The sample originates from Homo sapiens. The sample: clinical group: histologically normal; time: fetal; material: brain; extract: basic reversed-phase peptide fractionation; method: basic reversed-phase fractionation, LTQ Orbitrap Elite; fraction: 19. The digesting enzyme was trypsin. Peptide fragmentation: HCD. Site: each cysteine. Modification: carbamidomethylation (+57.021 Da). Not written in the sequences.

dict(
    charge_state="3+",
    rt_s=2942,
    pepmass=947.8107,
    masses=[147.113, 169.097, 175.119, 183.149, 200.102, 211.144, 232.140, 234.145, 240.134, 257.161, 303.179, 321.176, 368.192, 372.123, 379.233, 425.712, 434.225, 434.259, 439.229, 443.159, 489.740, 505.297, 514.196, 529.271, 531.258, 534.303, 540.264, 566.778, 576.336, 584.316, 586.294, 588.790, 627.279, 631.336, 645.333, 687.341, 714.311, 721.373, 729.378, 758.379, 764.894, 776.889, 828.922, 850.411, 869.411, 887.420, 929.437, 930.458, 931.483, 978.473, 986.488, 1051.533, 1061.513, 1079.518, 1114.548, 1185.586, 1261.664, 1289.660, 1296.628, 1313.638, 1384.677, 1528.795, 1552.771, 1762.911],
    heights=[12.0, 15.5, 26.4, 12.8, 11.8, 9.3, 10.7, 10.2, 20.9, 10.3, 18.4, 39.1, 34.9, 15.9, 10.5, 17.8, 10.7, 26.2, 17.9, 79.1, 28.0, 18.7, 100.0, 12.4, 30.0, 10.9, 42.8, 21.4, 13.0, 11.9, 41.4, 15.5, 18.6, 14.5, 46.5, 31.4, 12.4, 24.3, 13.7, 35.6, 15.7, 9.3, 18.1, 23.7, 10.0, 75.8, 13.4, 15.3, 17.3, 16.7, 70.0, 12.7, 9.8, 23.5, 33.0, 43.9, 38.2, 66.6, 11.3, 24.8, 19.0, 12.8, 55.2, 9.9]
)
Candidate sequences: {"RAEGLGHEQTPLPAAQAQVQ[Deamidated]ATGPEAGR": 0.99}
Molecular formula: C119H193N39O42
Calculated monoisotopic mass: 2840.4165 Da
Explained intensity: 71%
Bond coverage: 20 of 27
Protein's organism: Homo sapiens
Observed mass: 2840.410 Da
Order taken from the database: R1-G6, P13-A14, P24-E25
Ion assignments: int PA at 169.10, y1 at 175.12, int PL-CO at 183.15, int AQ at 200.10, int PL at 211.14, y2 at 232.14, int PAA at 240.13, y3 at 303.18, int PAAQ at 368.19, int PLPA at 379.23, b8++ at 425.71, int PAAQA at 439.23, b9++ at 489.74, y5 at 529.27, b10-H2O++ at 531.26, b10++ at 540.26, b6 at 584.32, y6 at 586.29, b11++ at 588.79, b12++ at 645.33, y7 at 687.34, b7 at 721.37, b14++ at 729.38, y8 at 758.38, b15++ at 764.89, y16++ at 776.89, b16++ at 828.92, b8 at 850.41, y9-H2O at 869.41, y9 at 887.42, b9 at 978.47, y10 at 986.49, a10 at 1051.53, b10-H2O at 1061.51, b10 at 1079.52, y11 at 1114.55, y12 at 1185.59, a12 at 1261.66, b12 at 1289.66, y13-NH3 at 1296.63, y13 at 1313.64, y14 at 1384.68, b15 at 1528.80, y16 at 1552.77, y18 at 1762.91